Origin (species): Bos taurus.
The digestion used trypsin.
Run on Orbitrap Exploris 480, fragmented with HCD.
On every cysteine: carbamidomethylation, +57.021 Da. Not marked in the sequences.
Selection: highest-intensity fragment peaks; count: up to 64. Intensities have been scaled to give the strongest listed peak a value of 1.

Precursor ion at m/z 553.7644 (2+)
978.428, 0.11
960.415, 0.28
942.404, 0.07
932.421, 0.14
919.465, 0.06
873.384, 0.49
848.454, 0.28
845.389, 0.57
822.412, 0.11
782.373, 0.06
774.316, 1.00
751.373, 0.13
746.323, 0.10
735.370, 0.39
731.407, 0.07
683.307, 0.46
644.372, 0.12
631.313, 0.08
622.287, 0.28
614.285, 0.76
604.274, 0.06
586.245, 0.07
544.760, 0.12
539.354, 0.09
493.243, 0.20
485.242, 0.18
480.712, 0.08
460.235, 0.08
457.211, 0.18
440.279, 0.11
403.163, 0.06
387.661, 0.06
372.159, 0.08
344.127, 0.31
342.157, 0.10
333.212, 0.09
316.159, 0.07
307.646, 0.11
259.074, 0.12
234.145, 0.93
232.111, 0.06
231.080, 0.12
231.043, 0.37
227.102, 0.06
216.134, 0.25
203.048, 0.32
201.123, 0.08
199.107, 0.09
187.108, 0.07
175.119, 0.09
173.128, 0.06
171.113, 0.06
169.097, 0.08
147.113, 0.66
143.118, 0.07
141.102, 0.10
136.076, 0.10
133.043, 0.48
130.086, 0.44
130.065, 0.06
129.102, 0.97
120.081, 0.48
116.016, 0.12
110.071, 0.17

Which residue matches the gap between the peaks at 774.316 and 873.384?
A residue mass of 99.068, that of valine (V), matches the observed gap of 99.068.

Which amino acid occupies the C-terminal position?
The residue is lysine (K).

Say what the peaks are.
{"774.32": "b6", "129.10": "y1-H2O", "234.15": "y2", "614.29": "b5", "147.11": "y1", "845.39": "a7", "873.38": "b7", "133.04": "Imm-C(cam)", "130.09": "y1-NH3", "735.37": "y6", "622.29": "y5", "960.42": "b8", "848.45": "y7", "216.13": "y2-H2O", "493.24": "y4", "485.24": "b4", "932.42": "a8", "544.76": "precursor-H2O²⁺", "231.08": "a2", "259.07": "b2", "746.32": "a6", "333.21": "y3", "169.10": "int. VS-H2O", "372.16": "b3", "942.40": "b8-H2O", "187.11": "int. VS", "604.27": "y5-H2O", "403.16": "int. LEC"}

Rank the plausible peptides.
M(+15.99)E(-18.01)LLECVSK (confidence 0.90)

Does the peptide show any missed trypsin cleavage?
No site was missed.